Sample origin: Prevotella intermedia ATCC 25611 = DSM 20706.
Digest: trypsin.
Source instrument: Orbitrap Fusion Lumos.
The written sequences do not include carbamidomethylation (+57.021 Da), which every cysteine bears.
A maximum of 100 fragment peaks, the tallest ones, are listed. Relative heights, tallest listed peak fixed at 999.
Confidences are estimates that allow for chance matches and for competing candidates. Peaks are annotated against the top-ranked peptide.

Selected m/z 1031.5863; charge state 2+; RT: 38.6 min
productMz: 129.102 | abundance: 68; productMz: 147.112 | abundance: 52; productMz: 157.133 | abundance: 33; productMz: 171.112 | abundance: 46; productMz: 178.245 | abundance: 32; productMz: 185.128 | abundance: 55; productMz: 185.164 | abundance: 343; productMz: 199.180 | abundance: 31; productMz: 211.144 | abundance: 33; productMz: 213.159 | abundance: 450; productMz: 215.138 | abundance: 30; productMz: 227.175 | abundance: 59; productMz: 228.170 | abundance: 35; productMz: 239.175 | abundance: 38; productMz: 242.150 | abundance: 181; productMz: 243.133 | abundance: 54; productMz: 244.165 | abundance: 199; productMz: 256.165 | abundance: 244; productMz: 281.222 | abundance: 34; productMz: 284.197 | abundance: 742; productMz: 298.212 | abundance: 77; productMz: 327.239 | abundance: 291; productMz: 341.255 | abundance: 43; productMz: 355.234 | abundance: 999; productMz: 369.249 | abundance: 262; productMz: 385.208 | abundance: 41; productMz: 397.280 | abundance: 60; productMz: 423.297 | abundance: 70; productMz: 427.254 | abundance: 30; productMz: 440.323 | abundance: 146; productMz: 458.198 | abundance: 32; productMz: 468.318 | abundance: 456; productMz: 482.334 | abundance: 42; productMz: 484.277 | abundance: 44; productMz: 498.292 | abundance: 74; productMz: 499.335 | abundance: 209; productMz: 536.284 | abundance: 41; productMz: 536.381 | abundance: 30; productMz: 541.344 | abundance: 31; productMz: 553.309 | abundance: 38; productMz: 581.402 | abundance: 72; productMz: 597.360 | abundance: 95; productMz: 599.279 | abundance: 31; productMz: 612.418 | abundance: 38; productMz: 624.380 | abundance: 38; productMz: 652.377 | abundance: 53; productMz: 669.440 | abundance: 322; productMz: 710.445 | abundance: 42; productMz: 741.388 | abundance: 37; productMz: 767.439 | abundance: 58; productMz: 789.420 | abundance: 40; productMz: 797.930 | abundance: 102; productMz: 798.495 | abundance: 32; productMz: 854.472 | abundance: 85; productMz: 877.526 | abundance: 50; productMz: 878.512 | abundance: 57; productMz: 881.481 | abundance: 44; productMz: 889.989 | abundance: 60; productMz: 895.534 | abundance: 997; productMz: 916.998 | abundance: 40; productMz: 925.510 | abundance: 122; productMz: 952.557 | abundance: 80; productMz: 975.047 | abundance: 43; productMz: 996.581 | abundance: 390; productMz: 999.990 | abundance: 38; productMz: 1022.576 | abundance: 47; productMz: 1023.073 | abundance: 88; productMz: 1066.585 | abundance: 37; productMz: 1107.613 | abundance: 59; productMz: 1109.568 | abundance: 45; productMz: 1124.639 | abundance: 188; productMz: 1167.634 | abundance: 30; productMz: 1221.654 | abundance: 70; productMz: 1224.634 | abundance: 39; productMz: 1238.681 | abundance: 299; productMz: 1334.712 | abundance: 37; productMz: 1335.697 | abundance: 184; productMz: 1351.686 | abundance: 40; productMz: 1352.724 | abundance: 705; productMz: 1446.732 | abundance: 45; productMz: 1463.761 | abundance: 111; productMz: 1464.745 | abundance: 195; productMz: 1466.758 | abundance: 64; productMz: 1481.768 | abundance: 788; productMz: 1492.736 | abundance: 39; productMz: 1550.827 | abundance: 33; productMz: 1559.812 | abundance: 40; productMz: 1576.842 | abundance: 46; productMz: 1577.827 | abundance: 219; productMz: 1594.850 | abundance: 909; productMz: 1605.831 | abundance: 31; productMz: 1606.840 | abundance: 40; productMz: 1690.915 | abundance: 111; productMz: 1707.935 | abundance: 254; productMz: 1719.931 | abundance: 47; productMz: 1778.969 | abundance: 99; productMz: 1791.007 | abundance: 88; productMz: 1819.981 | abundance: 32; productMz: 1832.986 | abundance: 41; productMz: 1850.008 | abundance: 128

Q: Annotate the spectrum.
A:
m/z 355.234: b4
m/z 895.534: y8
m/z 1594.850: y14
m/z 1481.768: y13
m/z 284.197: b3
m/z 1352.724: y12
m/z 468.318: b5
m/z 213.159: b2
m/z 996.581: y9
m/z 185.164: a2
m/z 669.440: y6
m/z 1238.681: y11
m/z 327.239: a4
m/z 369.249: internal-AAIL
m/z 1707.935: y15
m/z 256.165: internal-AAI
m/z 1577.827: y14-17
m/z 499.335: y4
m/z 244.165: y2
m/z 1464.745: y13-17
m/z 1124.639: y10
m/z 1335.697: y12-17
m/z 242.150: internal-VAA
m/z 440.323: a5
m/z 1850.008: y17
m/z 925.510: y17^2
m/z 1690.915: y15-17
m/z 1463.761: y13-18
m/z 797.930: y14^2
m/z 1778.969: y16
m/z 1023.073: p-17^2
m/z 854.472: y15^2
m/z 298.212: internal-AIL
m/z 581.402: b6
m/z 1221.654: y11-17
m/z 129.102: y1-18
m/z 889.989: y16^2
m/z 227.175: internal-IL
m/z 1107.613: y10-17
m/z 878.512: y8-17
m/z 185.128: internal-AI
m/z 243.133: internal-LE
m/z 652.377: internal-PEGIRV
m/z 147.112: y1
m/z 877.526: y8-18
m/z 1719.931: b16
m/z 1022.576: p-18^2
m/z 1576.842: y14-18
m/z 171.112: internal-VA
m/z 881.481: y16-17^2
m/z 975.047: y18^2
m/z 710.445: b7
m/z 1832.986: y17-17
m/z 916.998: y17-17^2
m/z 789.420: y14-17^2
m/z 612.418: y5
m/z 553.309: internal-PEGIR
m/z 1066.585: b10
m/z 1334.712: y12-18
m/z 741.388: y13^2
m/z 157.133: internal-AI-28
m/z 458.198: internal-NNQT
m/z 199.180: internal-IL-28
m/z 1167.634: b11
m/z 427.254: internal-AILE
m/z 215.138: internal-LE-28

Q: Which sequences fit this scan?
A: IVAAILENNQTPEGIRVPK - confident

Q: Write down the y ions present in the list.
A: y1, y2, y4, y5, y6, y8, y9, y10, y11, y12, y13, y14, y15, y16, y17 and y18.

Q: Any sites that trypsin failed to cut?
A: Cleavage did not occur after R16; the total is 1.

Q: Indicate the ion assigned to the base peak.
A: The ion at m/z 355.234 is b4, corresponding to the first 4 residues (IVAA), charge 1+.